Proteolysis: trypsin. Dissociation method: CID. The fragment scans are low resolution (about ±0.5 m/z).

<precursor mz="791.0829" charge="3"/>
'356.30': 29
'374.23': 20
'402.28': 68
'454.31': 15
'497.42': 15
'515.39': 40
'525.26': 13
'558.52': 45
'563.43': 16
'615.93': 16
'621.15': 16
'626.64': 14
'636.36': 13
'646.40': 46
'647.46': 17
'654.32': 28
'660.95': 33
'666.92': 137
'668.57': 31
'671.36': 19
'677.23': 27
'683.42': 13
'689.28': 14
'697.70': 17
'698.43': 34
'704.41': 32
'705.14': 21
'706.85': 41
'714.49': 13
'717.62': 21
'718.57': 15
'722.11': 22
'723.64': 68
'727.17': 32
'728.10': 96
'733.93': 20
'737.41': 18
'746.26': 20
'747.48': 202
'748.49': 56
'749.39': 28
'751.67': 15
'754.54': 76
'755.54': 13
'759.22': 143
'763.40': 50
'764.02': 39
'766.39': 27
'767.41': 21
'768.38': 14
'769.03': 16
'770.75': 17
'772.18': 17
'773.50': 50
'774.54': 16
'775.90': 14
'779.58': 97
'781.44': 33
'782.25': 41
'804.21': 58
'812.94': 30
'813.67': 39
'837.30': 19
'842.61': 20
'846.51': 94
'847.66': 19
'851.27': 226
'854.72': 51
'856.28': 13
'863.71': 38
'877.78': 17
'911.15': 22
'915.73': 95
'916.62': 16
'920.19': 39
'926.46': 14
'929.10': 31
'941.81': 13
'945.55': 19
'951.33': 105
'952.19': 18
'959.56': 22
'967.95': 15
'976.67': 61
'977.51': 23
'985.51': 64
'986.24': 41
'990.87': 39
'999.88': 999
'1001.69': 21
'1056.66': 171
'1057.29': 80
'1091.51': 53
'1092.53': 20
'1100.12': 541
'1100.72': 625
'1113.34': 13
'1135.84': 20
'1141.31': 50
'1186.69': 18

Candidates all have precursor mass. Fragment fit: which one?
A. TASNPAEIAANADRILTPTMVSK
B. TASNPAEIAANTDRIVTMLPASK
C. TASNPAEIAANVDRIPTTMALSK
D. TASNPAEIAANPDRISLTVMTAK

Option: B; peptide: TASNPAEIAANTDRIVTMLPASK.

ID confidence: confident
Peak labels:
y19++: 999.88
y21++: 1100.12
y16++: 851.27
y7+: 747.48
y20++: 1056.66
y14++: 759.22
y18++: 951.33
y21-H2O+++ or y21-NH3+++: 728.10
y17++: 915.73
y8+: 846.51
y4+: 402.28
y13++: 723.64
b19++: 985.51
y7+ isotope: 748.49
b15++: 763.40
y6+: 646.40
b14++: 706.85
y5+: 515.39
b17++: 863.71
b18++: 929.10
b16++: 812.94
b7-NH3+: 654.32
b8-H2O+: 766.39
y9+: 959.56
y8+ isotope: 847.66
y6+ isotope: 647.46